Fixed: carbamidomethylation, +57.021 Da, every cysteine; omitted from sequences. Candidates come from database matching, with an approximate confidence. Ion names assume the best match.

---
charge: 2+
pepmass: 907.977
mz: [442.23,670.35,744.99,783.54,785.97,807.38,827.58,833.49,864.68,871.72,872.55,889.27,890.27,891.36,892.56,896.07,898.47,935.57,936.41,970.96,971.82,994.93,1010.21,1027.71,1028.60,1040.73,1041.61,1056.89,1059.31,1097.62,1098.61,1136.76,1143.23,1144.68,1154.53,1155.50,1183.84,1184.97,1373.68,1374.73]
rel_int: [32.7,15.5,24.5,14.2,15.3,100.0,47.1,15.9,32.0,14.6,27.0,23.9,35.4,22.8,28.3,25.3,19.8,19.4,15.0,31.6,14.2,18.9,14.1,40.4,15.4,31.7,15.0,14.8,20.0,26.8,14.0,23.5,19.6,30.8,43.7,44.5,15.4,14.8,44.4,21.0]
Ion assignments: 442.23 y4 | 670.35 y6 | 1040.73 y9 | 1097.62 y10 | 1154.53 y11 | 807.38 y15^2 | 872.55 b9 | 1373.68 b13 | 1041.61 y9 M+1 | 1098.61 y10 M+1 | 1374.73 b13 M+1
Best candidate: DSVVFLGGPSWEVPLGR [90%]
PTMs: none | Chemical formula: C84H127N21O24 | Calculated mass: 1813.9363 Da | Backbone bonds with an ion: 7 of 16 | Species: Ceratopteris richardii | Residues whose order the peaks leave open: D1-S2, V3-L6, S10-W11, E12-V13, P14-R17

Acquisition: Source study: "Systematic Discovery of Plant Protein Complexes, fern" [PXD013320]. Derived from Ceratopteris richardii. Recorded for this sample: run type: fraction series; material: frond extract; extract: native extract, size exclusion chromatography. The proteins were cleaved with trypsin. Analysis was carried out on Orbitrap Fusion. MS2 resolution: low (0.5 m/z tolerance).